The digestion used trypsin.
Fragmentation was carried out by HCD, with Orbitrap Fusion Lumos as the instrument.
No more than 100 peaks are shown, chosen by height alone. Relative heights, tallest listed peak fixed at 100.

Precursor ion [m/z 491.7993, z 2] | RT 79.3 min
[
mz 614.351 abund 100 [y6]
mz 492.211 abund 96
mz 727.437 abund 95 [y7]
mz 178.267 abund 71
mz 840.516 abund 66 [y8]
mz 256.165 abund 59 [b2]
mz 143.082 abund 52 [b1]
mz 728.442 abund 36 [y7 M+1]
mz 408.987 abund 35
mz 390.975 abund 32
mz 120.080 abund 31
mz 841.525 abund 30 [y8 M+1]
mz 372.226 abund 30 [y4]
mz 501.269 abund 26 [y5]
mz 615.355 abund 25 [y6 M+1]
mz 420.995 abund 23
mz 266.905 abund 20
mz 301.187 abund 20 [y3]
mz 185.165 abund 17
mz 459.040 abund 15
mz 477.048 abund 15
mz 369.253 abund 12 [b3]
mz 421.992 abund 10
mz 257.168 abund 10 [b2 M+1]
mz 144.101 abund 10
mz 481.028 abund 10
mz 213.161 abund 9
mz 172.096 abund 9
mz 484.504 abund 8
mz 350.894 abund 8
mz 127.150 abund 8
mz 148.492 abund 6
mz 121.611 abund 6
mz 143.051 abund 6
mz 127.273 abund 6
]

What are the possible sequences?
(+43.01)-VLLLEAGPK
Confidence: 85%
Also possible: none

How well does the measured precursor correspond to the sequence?
A theoretical m/z of 491.8002 puts the error at -1.9 ppm.

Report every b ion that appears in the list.
b1, b2 and b3.

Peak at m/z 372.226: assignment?
The annotation at m/z 372.226 is y4, which stands for the last 4 residues (AGPK), charge 1+.